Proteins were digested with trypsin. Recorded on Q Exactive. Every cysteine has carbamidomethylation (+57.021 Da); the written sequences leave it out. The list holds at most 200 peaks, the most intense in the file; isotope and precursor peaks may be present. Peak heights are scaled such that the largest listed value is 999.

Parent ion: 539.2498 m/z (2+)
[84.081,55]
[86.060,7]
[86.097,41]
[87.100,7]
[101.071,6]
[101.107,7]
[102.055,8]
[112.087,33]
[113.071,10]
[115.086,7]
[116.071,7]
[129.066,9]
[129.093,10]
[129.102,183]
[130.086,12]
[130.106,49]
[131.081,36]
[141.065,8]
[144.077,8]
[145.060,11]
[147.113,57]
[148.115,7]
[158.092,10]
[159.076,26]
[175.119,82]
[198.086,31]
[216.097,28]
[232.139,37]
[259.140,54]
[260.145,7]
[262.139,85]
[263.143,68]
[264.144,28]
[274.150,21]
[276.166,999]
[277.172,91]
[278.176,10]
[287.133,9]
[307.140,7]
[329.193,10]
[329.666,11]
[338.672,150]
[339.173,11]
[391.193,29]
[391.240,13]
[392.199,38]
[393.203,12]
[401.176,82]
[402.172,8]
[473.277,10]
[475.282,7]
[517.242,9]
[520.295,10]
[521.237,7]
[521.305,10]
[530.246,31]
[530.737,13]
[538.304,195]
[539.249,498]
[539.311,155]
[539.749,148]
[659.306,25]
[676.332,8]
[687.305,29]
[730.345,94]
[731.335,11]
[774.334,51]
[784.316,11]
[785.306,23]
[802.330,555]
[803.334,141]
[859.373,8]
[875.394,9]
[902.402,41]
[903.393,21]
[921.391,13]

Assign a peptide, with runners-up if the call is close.
1. ASGADERDTR: high, 99%

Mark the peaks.
ion	m/z
y1	175.119
y2	276.166
y3	391.193
y5	676.332
y5²⁺	338.672
b2	159.076
b3	216.097
b4	287.133
b7	687.305
b8	802.330
y1-NH3	158.092
y2-NH3	259.140
y5-NH3	659.306
y5-H2O²⁺	329.666
y6-NH3	774.334
y8-NH3	902.402
b2-H2O	141.065
b3-H2O	198.086
b8-H2O	784.316
b8-NH3	785.306
a2	131.081
parent-H2O²⁺	530.246
parent-NH3²⁺	530.737
parent²⁺	539.249
int(GA-CO)	101.071
int(GA)	129.066
int(SG)	145.060
int(DER)	401.176
Imm-E	102.055
Imm-R-NH3	112.087
y2-NH3+i	260.145
y2+i	277.172
y2+2i	278.176
y5²⁺+i	339.173
parent²⁺+i	539.749
b8+i	803.334

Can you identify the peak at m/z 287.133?
The signal at m/z 287.133 is annotated b4: the first 4 residues (ASGA), charge 1+.

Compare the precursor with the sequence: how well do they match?
The error is +0.4 ppm relative to the theoretical m/z of 539.2496.